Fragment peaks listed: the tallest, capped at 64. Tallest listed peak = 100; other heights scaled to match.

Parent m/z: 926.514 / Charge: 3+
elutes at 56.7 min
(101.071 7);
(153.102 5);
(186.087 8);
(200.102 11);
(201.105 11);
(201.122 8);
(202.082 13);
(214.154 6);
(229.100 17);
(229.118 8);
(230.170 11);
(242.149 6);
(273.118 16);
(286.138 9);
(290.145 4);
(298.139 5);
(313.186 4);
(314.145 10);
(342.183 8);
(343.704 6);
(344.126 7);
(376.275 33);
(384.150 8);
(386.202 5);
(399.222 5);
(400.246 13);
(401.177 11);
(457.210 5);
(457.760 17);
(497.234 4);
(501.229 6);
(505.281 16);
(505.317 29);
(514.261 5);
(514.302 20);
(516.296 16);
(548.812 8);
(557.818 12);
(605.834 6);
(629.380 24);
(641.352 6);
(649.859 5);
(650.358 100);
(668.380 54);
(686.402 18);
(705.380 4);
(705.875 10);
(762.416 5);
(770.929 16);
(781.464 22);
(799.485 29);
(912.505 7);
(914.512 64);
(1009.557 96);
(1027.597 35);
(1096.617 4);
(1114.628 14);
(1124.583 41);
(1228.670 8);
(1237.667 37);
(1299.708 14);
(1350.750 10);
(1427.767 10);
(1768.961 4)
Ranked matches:
1. (tmt)-ASQLGLDISNAQIIDPMLYEK(tmt)	0.99
Calculated monoisotopic mass: 2776.5087 Da
Matched intensity: 74%
Bond coverage: 18 of 20
Residues whose order the peaks leave open: A1-Q3
Fragment assignments: 101.071: Q immonium; 186.087: int(NA); 200.102: int(AQ); 201.105: int(PM-CO); 201.122: int(IS); 202.082: int(SN); 214.154: int(QL-CO); 229.100: int(PM); 229.118: int(LD); 230.170: intact tag; 242.149: int(QL); 273.118: int(SNA); 286.138: int(GLD); 313.186: int(AQI); 314.145: int(NAQ); 342.183: int(PML); 344.126: int(DPM); 376.275: y1; 386.202: int(SQLG); 399.222: int(LGLD); 401.177: int(SNAQ); 457.210: int(IDPM); 505.281: y6²⁺; 505.317: y2; 516.296: b3; 629.380: b4; 668.380: y3; 686.402: b5; 781.464: y4; 799.485: b6; 912.505: y5; 914.512: b7; 1009.557: y6; 1027.597: b8; 1096.617: b9-H2O; 1114.628: b9; 1124.583: y7; 1228.670: b10; 1237.667: y8; 1299.708: b11; 1350.750: y9; 1427.767: b12; 1768.961: b15

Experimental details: Sample: Oceanidesulfovibrio marinus. Sample details: run type: fraction series; strain: CS1; material: cells. The protease here was trypsin. Fragmentation by HCD; spectra measured on Q Exactive Plus.